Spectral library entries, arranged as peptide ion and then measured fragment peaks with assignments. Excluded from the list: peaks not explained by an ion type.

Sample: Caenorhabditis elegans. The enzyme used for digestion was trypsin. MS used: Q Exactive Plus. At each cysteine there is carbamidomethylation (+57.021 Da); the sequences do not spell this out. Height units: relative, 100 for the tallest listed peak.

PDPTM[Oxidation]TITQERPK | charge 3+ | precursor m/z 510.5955
pico m/z 129.103, int. 3 (y1-H2O+)
pico m/z 171.113, int. 6 (int. PT-CO)
pico m/z 181.096, int. 3 (int. PT-H2O)
pico m/z 185.093, int. 41 (a2+)
pico m/z 199.108, int. 13 (int. PT)
pico m/z 213.088, int. 41 (b2+)
pico m/z 244.166, int. 5 (y2+)
pico m/z 328.133, int. 10 (int. PTM[Oxidation]-H2O)
pico m/z 346.144, int. 11 (int. PTM[Oxidation])
pico m/z 379.712, int. 6 (y6++)
pico m/z 400.269, int. 5 (y3+)
pico m/z 447.193, int. 5 (int. PTM[Oxidation]T)
pico m/z 515.259, int. 6 (int. TQER)
pico m/z 528.298, int. 3 (y9-CH4SO++)
pico m/z 529.313, int. 26 (y4+)
pico m/z 558.223, int. 13 (b5+)
pico m/z 560.294, int. 5 (y9++)
pico m/z 627.347, int. 15 (y11-CH4SO++)
pico m/z 640.344, int. 6 (y5-NH3+)
pico m/z 641.262, int. 22 (b6-H2O+)
pico m/z 650.338, int. 6 (y11-H2O++)
pico m/z 657.369, int. 28 (y5+)
pico m/z 659.267, int. 17 (b6+)
pico m/z 659.348, int. 20 (y11++)
pico m/z 740.409, int. 4 (y6-H2O+)
pico m/z 741.388, int. 11 (y6-NH3+)
pico m/z 758.416, int. 100 (y6+)
pico m/z 871.498, int. 6 (y7+)
pico m/z 972.542, int. 6 (y8+)
pico m/z 1055.584, int. 5 (y9-CH4SO+)
Confidence: 99%

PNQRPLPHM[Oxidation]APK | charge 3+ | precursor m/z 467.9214
pico m/z 129.103, int. 79 (y1-H2O+)
pico m/z 130.087, int. 43 (y1-NH3+)
pico m/z 147.112, int. 49 (y1+)
pico m/z 212.102, int. 15 (b2+)
pico m/z 226.155, int. 38 (y2-H2O+)
pico m/z 244.166, int. 100 (y2+)
pico m/z 248.636, int. 12 (b4++)
pico m/z 315.201, int. 13 (y3+)
pico m/z 348.679, int. 12 (y6++)
pico m/z 393.724, int. 11 (b7-NH3++)
pico m/z 402.234, int. 13 (b7++)
pico m/z 446.587, int. 41 (precursor-CH4SO+++)
pico m/z 462.239, int. 12 (y4+)
pico m/z 470.760, int. 54 (b8++)
pico m/z 620.850, int. 54 (y11-CH4SO++)
pico m/z 652.847, int. 63 (y11++)
pico m/z 696.350, int. 21 (y6+)
pico m/z 706.395, int. 46 (b6+)
Confidence: 99%